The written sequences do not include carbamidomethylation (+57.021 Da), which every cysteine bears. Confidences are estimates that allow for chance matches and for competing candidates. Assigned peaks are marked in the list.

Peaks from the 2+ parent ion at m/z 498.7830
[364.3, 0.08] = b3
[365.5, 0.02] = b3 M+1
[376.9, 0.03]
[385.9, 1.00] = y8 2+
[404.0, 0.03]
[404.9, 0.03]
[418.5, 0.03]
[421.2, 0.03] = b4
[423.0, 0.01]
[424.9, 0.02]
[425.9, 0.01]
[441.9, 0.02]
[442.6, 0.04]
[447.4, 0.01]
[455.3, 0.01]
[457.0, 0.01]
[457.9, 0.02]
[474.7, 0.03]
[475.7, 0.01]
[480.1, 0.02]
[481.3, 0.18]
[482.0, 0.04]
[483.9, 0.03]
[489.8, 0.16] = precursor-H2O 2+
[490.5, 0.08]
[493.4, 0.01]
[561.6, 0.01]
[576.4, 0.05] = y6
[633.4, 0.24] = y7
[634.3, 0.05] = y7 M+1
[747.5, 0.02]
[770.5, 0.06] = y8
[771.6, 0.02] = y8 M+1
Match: LLHGGTGVSR
Assignment confidence: very strong
Modified residues: none
Calculated mass: 995.5512 Da
Error: +0.2 ppm
Intensity explained: 70%
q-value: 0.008
Measured neutral mass: 995.551 Da

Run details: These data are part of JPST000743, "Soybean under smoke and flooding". Sample conditions: organism: Glycine max. The enzyme used for digestion was trypsin. Spectrometer: LTQ Orbitrap. Fragment masses are of low resolution, good to about 0.5 m/z.